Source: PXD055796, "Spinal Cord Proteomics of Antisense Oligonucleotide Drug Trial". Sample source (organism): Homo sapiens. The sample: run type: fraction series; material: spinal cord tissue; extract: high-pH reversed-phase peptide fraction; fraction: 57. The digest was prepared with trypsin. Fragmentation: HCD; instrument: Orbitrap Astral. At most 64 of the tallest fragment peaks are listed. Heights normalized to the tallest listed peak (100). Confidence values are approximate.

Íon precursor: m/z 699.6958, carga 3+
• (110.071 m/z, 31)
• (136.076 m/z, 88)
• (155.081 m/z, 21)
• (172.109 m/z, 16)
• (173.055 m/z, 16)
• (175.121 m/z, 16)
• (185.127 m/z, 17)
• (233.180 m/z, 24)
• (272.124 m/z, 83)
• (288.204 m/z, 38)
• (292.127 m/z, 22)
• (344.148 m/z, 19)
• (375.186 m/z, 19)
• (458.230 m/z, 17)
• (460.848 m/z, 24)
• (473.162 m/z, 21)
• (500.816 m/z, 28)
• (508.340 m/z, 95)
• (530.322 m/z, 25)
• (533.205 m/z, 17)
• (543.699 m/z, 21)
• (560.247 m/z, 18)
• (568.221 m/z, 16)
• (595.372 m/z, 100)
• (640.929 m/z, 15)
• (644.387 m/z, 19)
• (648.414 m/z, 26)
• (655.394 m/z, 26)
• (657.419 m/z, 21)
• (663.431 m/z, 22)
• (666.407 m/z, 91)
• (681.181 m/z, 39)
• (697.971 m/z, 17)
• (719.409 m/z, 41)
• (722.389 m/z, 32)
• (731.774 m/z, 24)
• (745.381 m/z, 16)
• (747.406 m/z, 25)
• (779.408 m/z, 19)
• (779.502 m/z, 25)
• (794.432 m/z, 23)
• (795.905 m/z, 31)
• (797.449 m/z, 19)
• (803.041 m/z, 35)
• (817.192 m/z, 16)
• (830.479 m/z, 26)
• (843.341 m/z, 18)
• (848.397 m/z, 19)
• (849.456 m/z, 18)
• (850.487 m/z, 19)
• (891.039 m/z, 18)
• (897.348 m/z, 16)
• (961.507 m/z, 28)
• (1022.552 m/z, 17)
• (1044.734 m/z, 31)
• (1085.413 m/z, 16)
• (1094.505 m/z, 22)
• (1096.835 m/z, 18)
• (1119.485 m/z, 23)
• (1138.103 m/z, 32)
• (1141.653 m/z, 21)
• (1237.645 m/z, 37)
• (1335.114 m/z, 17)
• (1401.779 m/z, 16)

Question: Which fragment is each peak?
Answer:
508.34	y2 +GK[TMTpro]
595.37	y3 +S
666.41	y4 +A
779.50	y5 +L
1141.65	y8 +YQA
173.06	b2 +GD
272.12	b3 +V
843.34	b8
1119.49	b10 +LY
473.16	int(NQDD)
136.08	immonium Y

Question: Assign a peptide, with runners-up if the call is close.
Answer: GDVVNQDDLYQALASGK[TMTpro]
Match probability: 99%

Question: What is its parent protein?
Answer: Glyoxylate reductase/hydroxypyruvate reductase (GRHPR, Q9UBQ7), residues 246 to 262.

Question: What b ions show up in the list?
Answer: b2, b3, b8 and b10.

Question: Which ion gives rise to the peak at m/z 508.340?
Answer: It is y2 at m/z 508.340: the last 2 residues (GK), charge 1+.